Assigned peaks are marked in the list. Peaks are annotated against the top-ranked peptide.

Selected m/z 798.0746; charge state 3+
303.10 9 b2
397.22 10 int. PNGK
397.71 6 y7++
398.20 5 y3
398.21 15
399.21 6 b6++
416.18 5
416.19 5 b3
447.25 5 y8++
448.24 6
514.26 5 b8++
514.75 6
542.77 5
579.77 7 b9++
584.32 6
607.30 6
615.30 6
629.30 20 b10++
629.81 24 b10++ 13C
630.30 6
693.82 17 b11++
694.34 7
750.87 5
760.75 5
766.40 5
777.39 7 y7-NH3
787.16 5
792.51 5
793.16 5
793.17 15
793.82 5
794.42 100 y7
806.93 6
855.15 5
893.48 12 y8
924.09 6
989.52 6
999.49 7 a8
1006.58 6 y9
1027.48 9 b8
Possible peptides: {"[+42.0106]-MEIPRQTEMVELVPNGKHLE": "confident"}
Mods: acetylation on the N-terminus; Elemental formula: C103H170N28O33S2; Monoisotopic mass: 2391.1927 Da; Precursor error: +3.9 ppm; Intensity explained: 65%; Organism: Mus musculus; Observed mass: 2391.202 Da

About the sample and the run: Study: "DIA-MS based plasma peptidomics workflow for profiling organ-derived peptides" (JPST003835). Species sampled: Mus musculus. The sample: material: pancreas; extract: endogenous peptide extract. Digestion enzyme: none used. MS instrument: timsTOF HT.